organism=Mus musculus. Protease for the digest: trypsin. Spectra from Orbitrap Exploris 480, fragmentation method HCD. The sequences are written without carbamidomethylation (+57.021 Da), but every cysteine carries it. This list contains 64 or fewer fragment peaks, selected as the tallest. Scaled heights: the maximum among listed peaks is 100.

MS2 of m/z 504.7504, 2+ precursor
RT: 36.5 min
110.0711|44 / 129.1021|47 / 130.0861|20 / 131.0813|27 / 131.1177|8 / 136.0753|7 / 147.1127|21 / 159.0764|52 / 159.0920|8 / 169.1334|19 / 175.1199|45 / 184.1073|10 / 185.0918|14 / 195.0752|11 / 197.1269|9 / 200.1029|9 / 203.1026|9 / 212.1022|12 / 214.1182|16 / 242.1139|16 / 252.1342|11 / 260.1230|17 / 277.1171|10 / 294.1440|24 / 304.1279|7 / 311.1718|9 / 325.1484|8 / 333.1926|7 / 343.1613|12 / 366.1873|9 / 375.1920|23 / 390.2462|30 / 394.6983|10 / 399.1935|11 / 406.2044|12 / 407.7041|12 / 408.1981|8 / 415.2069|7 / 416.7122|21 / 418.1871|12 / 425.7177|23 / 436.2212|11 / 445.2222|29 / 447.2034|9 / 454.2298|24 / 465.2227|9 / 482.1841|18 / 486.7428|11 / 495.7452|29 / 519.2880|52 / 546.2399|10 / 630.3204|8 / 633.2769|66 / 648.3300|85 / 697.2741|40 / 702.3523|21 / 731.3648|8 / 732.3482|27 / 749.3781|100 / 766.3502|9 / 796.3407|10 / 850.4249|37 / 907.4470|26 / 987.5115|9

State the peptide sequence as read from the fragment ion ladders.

Since the precursor at m/z 504.7504 has charge 2+, its neutral mass is 1007.486 Da.

Reading from the C-terminal end, the y series starts at water plus a proton (19.018):
y1 175.1199: +156.1021 = R
y3 390.2462: +215.1263 = possibly K + S
y4 519.2880: +129.0418 = E
y5 648.3300: +129.0420 = E
y6 749.3781: +101.0481 = T
y7 850.4249: +101.0468 = T
y8 907.4470: +57.0221 = G
Beyond the last y ion, up to the whole peptide (MH+): 101.05 = T

b ladder from the N-terminus, baseline proton = 1.007:
b2 159.0764: +158.0691 = possibly A + S, or G + T
b3 260.1230: +101.0466 = T

Reading, N- to C-terminus: TGTTEE(215.1263 Da)R (unresolved stretches are given as masses).

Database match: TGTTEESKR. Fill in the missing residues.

Gap 215.1263 -> SK (215.127)
The peptide's calculated mass is 1007.488 Da.

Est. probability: 0.99
Ion assignments: 131.0813 (a2) | 159.0764 (b2) | 175.1199 (y1) | 185.0918 (internal TT-H2O) | 203.1026 (internal TT) | 242.1139 (b3-H2O) | 260.1230 (b3) | 343.1613 (b4-H2O) | 366.1873 (y6-H2O^2) | 375.1920 (y6^2) | 390.2462 (y3) | 416.7122 (y7-H2O^2) | 425.7177 (y7^2) | 445.2222 (y8-H2O^2) | 454.2298 (y8^2) | 495.7452 (p-H2O^2) | 519.2880 (y4) | 630.3204 (y5-H2O) | 648.3300 (y5) | 731.3648 (y6-H2O) | 732.3482 (y6-NH3) | 749.3781 (y6) | 850.4249 (y7) | 907.4470 (y8)